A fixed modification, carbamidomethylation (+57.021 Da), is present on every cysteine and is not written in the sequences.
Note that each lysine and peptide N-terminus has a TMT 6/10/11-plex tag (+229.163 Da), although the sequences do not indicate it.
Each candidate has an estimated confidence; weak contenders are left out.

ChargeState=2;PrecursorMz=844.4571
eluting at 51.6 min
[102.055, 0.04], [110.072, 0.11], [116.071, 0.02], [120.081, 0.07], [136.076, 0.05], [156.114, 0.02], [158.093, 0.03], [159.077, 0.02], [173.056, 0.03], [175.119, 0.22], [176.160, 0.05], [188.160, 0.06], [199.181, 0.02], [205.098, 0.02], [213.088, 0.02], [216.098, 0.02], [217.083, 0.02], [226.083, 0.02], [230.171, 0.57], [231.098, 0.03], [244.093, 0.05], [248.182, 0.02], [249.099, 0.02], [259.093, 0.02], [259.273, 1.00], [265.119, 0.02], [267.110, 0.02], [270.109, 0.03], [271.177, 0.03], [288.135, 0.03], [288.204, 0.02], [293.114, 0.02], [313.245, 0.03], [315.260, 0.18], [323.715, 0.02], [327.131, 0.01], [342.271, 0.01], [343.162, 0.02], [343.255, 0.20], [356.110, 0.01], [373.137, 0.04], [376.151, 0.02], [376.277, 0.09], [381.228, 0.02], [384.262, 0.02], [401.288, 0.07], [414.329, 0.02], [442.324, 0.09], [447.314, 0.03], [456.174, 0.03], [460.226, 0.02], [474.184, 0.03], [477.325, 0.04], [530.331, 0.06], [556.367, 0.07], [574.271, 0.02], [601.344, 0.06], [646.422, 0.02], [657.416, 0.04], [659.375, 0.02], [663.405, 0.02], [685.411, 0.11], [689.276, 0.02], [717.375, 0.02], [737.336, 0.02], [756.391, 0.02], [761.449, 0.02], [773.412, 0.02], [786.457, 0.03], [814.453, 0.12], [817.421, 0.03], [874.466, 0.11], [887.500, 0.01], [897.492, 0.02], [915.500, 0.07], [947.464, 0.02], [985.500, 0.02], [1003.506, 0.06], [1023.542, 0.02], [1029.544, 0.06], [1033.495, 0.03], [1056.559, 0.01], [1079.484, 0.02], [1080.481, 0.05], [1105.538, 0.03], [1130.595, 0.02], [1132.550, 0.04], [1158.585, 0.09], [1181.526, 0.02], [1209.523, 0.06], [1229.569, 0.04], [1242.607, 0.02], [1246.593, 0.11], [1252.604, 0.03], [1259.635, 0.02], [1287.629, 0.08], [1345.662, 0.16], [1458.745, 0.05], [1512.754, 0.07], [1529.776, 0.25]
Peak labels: y1 +R at 175.12, y2 +I at 288.20, y3 +L at 401.29, y4 +E at 530.33, y5 +E at 659.38, y6 +N at 773.41, y7 +T at 874.47, y8 +E at 1003.51, y9 +E at 1132.55, y10 +N at 1246.59, y11 +V at 1345.66, b1 +I at 343.26, b2 +V at 442.32, b3 +N at 556.37, b4 +E at 685.41, b5 +E at 814.45, b6 +T at 915.50, b7 +N at 1029.54, b8 +E at 1158.59, b9 +E at 1287.63, y1-17 at 158.09, y2-17 at 271.18, y3-17 at 384.26, y6-17 at 756.39, y8-18 at 985.50, y10-17 at 1229.57, b6-18 at 897.49, a1 at 315.26, a2 at 414.33, a4 at 657.42, a5 at 786.46, a6 at 887.50, a8 at 1130.60, a9 at 1259.64, VNE internal at 343.16, NEE internal at 373.14, NEET internal at 474.18, E immonium at 102.06, whole tag at 230.17
Possible identities:
  IVNEETNEELIR, probability 99%
Modified residues: only the fixed ones
Molecular formula: C69[13C]4H123N18[15N]O26
Theoretical neutral mass: 1686.8991 Da
Precursor error: +0.3 ppm
Share of listed intensity explained: 50%
Backbone bonds with an ion: 11 of 11
Species: Bacillus subtilis
Neutral mass: 1686.900 Da

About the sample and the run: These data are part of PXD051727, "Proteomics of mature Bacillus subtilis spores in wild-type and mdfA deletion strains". Source organism: Bacillus subtilis PY79. Experimental condition: strain: PY79; material: mature spores; extract: high pH reversed-phase peptide fraction; fraction: 1. Proteins were digested with trypsin. The data come from Orbitrap Fusion.